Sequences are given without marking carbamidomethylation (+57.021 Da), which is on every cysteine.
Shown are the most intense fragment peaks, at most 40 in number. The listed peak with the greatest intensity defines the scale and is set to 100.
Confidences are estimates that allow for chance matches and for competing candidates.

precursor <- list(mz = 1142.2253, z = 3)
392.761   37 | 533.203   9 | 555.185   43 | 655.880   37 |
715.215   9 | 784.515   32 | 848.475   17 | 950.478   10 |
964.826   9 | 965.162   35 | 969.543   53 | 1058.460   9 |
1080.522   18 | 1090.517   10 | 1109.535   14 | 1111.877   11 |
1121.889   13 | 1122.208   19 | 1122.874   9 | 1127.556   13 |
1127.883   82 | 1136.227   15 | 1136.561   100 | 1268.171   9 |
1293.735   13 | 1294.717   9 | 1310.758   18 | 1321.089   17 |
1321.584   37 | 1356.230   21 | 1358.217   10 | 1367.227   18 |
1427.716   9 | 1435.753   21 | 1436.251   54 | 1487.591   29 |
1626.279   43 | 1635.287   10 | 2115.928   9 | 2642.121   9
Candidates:
1) VSCADCPTPYAKDLEVASQPQVSDVLAVARR with a sodium ion in place of a proton (+21.982 Da) (unlocalised) - 0.40
Observed mass: 3423.654 Da
Fragment matches: y7²⁺ at 392.76 | b5 at 555.19 | y12²⁺ at 655.88 | b6 at 715.22 | y7 at 784.52 | y16²⁺ at 848.48 | y18²⁺ at 969.54 | parent-H2O³⁺ at 1136.23 | parent-NH3³⁺ at 1136.56 | y12-NH3 at 1293.74 | y12 at 1310.76 | b24²⁺ at 1321.09 | b24²⁺ iso1 at 1321.58 | y26²⁺ at 1435.75 | y26²⁺ iso1 at 1436.25 | b13 at 1487.59

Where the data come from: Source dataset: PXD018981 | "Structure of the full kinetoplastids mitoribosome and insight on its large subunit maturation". Organisms in this study: Leishmania tarentolae and Trypanosoma cruzi cruzi. Proteins were subjected to digestion with trypsin. Recorded on Q Exactive.